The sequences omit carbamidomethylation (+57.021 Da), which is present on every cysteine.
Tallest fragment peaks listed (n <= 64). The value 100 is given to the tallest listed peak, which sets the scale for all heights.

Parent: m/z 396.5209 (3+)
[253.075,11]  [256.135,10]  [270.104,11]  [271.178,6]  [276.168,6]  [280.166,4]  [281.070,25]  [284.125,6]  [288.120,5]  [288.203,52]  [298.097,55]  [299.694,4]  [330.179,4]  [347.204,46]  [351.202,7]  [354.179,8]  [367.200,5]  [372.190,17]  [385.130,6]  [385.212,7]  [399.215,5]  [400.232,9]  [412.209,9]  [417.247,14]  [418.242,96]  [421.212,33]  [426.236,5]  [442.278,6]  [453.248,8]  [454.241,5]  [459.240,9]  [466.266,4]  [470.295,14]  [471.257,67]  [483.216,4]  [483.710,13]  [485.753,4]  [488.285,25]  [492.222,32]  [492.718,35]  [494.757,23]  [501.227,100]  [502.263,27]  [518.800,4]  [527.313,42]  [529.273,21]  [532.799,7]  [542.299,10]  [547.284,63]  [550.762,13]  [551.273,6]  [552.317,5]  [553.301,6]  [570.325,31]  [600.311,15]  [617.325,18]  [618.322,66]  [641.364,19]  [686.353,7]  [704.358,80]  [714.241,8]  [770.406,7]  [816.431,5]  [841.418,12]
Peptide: SVCHSEAELR
Conf.: 99%
Error: +0.7 ppm | Explained intensity: 45% | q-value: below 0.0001 | From protein: D-alanine-D-alanine ligase family protein (MXAN_4097, Q1D4Z8) | Location: 508-517 | Protein's organism: Myxococcus xanthus | Neutral mass: 1186.541 Da | Order not shown by the fragments: L9-R10
Marked peaks: [(288.203, "y2"), (417.247, "y3"), (488.285, "y4"), (617.325, "y5"), (704.358, "y6"), (841.418, "y7"), (421.212, "y7^2"), (501.227, "y8^2"), (550.762, "y9^2"), (271.178, "y2-NH3"), (471.257, "y4-NH3"), (686.353, "y6-H2O"), (412.209, "y7-H2O^2"), (492.222, "y8-H2O^2"), (492.718, "y8-NH3^2"), (270.104, "int CH-CO"), (288.120, "int SEA"), (298.097, "int CH"), (385.130, "int CHS")]
Another precursor seems to contribute: NKEVVAEATAR (3+), giving y3 347.204, b3 372.190, y4 418.242, y5 547.284, b5 570.325, y6 618.322, b6 641.364, b7 770.406

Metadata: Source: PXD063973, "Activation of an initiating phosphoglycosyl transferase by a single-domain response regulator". The analysed material came from Myxococcus xanthus DK 1622. Sample details: strain: DK1622 background; material: cells. The proteins had been digested by trypsin. Instrument = Orbitrap Exploris 480; fragmentation = HCD.